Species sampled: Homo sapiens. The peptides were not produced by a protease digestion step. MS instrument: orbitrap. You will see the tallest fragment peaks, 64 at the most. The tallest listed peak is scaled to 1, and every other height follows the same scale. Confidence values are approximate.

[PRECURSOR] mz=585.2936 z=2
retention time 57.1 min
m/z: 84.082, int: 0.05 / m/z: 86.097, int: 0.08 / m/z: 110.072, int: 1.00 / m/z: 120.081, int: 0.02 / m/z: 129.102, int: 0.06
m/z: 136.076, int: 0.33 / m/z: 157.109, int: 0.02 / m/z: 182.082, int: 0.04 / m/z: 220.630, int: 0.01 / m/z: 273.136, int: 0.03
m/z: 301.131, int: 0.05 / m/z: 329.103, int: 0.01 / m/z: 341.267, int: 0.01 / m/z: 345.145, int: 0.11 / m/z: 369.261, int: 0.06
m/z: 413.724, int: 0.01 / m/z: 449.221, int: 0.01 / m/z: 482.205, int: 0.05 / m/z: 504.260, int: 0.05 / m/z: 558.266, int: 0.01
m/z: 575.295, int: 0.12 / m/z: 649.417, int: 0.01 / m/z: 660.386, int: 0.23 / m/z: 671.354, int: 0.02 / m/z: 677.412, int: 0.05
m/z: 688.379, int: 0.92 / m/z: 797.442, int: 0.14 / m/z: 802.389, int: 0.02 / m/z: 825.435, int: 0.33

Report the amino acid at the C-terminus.
Tyrosine, written Y.

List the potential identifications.
1) RFAEALHYY: almost certain

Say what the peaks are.
86.097 imm. L/I, 110.072 imm. H, 120.081 imm. F, 136.076 imm. Y, 182.082 y1, 273.136 int(HY-CO), 301.131 int(HY), 345.145 y2, 482.205 y3, 504.260 b4, 558.266 b5-NH3, 575.295 b5, 660.386 a6, 671.354 b6-NH3, 688.379 b6, 797.442 a7, 825.435 b7

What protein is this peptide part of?
Protein O-mannosyl-transferase TMTC2 (TMTC2, Q8N394), residues 542 to 550.

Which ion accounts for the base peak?
m/z 110.072 corresponds to imm. H, i.e. the immonium ion of histidine.

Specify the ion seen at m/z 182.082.
The ion observed at m/z 182.082 is y1. It represents the last residue (Y), charge 1+.